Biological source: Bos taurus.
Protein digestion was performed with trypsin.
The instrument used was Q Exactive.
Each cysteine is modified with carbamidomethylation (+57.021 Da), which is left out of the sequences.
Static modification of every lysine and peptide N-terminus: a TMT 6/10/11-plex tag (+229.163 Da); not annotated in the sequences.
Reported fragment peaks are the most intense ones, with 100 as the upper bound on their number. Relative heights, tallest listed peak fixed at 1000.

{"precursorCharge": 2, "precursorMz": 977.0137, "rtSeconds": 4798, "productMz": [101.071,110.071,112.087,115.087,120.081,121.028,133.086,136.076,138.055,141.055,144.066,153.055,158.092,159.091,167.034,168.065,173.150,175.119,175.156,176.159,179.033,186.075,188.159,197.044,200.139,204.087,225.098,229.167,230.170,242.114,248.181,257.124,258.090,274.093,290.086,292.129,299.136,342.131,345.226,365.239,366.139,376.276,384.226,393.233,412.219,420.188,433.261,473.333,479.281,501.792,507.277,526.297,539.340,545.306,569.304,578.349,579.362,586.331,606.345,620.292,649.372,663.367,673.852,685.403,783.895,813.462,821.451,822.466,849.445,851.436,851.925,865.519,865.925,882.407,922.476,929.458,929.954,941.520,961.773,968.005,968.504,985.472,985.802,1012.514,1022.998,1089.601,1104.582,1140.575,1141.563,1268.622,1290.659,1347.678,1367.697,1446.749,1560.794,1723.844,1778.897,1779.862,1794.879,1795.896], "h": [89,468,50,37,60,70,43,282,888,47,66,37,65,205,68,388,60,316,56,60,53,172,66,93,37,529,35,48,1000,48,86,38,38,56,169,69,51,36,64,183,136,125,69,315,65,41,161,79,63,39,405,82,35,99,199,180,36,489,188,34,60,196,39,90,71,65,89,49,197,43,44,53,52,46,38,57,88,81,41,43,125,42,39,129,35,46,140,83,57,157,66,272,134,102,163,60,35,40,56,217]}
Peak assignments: immonium Q (101.071), immonium R-NH3 (112.087), immonium Y (136.076), y1-NH3 (158.092), immonium W (159.091), y1 (175.119), whole tag (230.170), int PGS (242.114), int QQ (257.124), int YQ (292.129), int PGSG (299.136), y3 (345.226), a1 (365.239), b1 (393.233), int PGSGL (412.219), int YQQ (420.188), a2 (479.281), b2 (507.277), y6-NH3 (569.304), a3 (578.349), y6 (586.331), b3 (606.345), b4 (663.367), y7 (685.403), y8 (813.462), a5 (821.451), b5 (849.445), y9 (941.520), p-H2O²⁺ (968.005), p-NH3²⁺ (968.504), b6 (1012.514), y10 (1104.582), b7 (1140.575), b8 (1268.622), y11 (1290.659), y12 (1347.678), b9 (1367.697), y13 (1446.749), y14 (1560.794), b14 (1778.897)
Best match: YNVGWYQQVPGSGLR (prob. 0.99)
Formula: C87[13C]4H134N23[15N]O24 | Share of listed intensity explained: 53% | Backbone bonds with an ion: 11 of 14 | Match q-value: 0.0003 | Observed mass: 1952.013 Da